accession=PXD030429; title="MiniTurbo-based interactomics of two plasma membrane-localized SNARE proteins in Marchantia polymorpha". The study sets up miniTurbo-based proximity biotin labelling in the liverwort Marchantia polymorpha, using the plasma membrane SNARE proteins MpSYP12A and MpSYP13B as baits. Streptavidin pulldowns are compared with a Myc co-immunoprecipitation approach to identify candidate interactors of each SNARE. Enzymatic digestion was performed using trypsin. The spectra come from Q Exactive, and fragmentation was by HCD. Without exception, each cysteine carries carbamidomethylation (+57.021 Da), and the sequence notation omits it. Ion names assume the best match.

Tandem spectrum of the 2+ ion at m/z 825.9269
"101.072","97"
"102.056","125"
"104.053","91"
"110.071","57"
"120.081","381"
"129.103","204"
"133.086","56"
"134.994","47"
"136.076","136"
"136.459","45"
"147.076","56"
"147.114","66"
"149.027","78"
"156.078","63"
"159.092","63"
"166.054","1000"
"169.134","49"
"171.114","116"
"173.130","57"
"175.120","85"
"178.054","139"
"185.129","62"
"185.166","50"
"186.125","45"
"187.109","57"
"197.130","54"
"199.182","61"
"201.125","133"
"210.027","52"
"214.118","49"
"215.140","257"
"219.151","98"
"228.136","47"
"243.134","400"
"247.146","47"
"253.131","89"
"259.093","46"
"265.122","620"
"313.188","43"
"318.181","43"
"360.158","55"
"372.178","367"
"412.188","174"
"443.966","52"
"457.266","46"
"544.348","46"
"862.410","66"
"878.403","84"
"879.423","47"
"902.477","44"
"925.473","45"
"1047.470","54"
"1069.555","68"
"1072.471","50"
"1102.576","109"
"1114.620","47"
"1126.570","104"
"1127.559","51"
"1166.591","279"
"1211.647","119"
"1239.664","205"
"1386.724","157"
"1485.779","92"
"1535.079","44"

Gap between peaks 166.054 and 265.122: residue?
The difference is 99.068, which corresponds to valine (V), residue mass 99.068.

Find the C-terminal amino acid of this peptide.
Methionine, i.e. M.

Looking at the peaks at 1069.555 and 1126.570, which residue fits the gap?
The gap equals 57.015 and corresponds to glycine (G), which has a residue mass of 57.021.

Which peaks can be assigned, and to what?
y1 166.054, y2 265.122, y3 412.188, y10 1166.591, b2 243.134, b3 372.178, b9 1069.555, b10 1126.570, b11 1239.664, b12 1386.724, y2-CH4SO 201.125, a2 215.140, int GI 171.114, int FV-CO 219.151, int FV 247.146, int EE 259.093, int GIF 318.181, E immonium 102.056, M immonium 104.053, F immonium 120.081

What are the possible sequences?
  LEELPTRTEGIFVM[+15.9949] (confident)

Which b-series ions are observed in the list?
b2, b3, b9, b10, b11 and b12.

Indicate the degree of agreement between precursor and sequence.
m/z calculated: 825.9240. Resulting error: +3.5 ppm.